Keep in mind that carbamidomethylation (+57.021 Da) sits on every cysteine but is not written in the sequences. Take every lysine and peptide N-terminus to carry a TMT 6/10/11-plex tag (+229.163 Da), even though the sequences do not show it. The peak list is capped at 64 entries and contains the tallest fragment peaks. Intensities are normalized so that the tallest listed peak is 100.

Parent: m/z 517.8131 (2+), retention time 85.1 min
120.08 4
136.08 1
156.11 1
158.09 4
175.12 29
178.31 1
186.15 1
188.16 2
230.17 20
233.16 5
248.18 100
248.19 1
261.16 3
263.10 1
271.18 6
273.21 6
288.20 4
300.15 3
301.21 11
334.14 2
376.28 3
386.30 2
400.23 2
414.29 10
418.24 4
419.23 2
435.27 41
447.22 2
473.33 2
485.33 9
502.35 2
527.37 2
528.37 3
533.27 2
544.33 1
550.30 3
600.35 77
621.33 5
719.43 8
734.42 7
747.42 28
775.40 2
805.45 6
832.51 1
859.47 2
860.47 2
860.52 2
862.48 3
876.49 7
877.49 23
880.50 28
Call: ALADFIR - firm
PTMs: only the fixed ones; Precursor error: -0.6 ppm; Share of listed intensity explained: 60%; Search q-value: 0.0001; Species: Mus musculus; Precursor neutral mass: 1033.612 Da
Interpreted peaks:
b4+	600.35
y3+	435.27
y1+	175.12
b5+	747.42
tag ion	230.17
b1+	301.21
b2+	414.29
b3+	485.33
a5+	719.43
y6+	734.42
a1+	273.21
y2-NH3+	271.18
internal FI-CO	233.16
y5+	621.33
imm. F	120.08
y3-NH3+	418.24
y1-NH3+	158.09
y2+	288.20
y4+	550.30
internal FI	261.16
internal LAD	300.15
a2+	386.30
internal LADF	447.22
internal ADF	334.14
y4-NH3+	533.27
internal DF	263.10

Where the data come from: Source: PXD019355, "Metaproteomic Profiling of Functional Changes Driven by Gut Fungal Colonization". Species sampled: Mus musculus. Sample details: material: jejunal tissue. Proteins were digested with trypsin. The fragmentation method was HCD, and the measurements were made on Orbitrap Fusion Lumos.